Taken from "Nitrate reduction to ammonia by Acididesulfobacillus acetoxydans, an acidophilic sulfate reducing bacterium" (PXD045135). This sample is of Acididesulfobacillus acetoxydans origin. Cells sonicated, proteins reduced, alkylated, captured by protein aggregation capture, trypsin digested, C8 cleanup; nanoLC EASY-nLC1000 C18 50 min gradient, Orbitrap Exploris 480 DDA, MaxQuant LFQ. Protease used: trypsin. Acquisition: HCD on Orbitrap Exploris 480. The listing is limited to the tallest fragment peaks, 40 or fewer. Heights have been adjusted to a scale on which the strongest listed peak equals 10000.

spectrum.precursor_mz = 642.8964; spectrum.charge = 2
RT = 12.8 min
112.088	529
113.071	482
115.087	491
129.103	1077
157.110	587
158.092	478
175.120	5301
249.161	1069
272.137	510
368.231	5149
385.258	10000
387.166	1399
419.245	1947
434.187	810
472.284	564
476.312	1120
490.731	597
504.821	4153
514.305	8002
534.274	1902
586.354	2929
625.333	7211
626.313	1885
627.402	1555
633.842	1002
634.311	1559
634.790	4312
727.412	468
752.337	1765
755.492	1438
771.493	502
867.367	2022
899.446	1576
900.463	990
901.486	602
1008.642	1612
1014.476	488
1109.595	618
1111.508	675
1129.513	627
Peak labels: [(175.120, "y1"), (627.402, "y6"), (755.492, "y7"), (476.312, "y9(2+)"), (1008.642, "y10"), (504.821, "y10(2+)"), (586.354, "y11(2+)"), (157.110, "y1-18"), (158.092, "y1-17"), (249.161, "a2"), (112.088, "immonium R-17")]
Peptide: IYGPVKLPGKGR
Certainty: almost certain, 99%
Modifications: none; Monoisotopic mass: 1283.7714 Da; Bond coverage: 6 of 11; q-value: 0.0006; Protein: Sulphite reductase, subunit A (DEACI_4025, A0A8S0WIA2); Species: Acididesulfobacillus acetoxydans